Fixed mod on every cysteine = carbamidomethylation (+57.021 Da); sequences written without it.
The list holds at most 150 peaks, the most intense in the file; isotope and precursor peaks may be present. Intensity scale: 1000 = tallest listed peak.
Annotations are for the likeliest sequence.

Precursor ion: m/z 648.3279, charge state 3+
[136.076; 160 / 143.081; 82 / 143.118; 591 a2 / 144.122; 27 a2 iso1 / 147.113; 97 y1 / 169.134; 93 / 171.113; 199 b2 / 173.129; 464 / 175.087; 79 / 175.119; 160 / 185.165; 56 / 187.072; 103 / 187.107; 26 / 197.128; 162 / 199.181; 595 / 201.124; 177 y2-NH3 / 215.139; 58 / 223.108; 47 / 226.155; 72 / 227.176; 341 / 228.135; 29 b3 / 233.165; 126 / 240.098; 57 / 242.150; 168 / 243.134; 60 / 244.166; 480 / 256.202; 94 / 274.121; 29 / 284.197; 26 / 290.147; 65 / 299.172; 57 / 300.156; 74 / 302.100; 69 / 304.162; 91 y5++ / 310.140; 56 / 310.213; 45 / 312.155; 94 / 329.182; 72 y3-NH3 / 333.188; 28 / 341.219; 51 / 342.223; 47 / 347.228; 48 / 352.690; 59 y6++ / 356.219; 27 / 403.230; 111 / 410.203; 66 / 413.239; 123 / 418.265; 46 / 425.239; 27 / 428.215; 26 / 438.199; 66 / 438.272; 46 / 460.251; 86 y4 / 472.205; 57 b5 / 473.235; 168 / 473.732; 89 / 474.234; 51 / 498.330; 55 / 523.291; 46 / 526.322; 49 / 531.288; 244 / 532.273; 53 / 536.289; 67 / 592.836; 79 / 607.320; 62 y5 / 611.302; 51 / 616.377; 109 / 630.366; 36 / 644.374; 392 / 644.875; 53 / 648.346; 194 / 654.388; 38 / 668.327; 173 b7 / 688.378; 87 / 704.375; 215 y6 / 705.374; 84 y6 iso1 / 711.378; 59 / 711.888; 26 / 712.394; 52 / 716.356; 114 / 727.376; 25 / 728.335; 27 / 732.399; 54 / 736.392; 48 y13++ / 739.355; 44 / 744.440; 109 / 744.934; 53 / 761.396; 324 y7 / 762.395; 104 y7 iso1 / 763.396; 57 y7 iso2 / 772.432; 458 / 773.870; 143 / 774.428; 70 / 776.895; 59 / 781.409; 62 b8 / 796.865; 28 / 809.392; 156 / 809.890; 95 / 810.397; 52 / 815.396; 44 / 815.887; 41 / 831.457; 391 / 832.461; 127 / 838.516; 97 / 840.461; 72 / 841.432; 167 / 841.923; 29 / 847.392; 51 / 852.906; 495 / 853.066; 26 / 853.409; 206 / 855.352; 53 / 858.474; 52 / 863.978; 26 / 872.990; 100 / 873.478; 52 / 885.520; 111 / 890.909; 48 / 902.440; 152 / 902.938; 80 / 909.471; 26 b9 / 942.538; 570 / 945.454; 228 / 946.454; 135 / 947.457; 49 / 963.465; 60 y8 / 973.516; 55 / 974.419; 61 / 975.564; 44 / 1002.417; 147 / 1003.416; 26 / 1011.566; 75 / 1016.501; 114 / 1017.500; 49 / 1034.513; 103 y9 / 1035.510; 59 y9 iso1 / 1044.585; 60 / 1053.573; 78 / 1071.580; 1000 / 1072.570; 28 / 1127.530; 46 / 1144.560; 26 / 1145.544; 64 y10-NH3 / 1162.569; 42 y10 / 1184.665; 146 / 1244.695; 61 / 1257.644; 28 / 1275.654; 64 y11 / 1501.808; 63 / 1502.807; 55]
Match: GIGEDPVLQAW[Oxidation]GPFNQAK, 90%
Molecular formula: C88H131N23O27 | Theoretical neutral mass: 1941.9585 Da | Precursor mass error: +1.7 ppm | Explained intensity: 18% | Bond coverage: 12 of 17 | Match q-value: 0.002 | Precursor neutral mass: 1941.962 Da

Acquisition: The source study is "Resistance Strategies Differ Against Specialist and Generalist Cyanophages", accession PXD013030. Proteolysis was carried out with trypsin. Data were collected with HCD fragmentation on Q Exactive.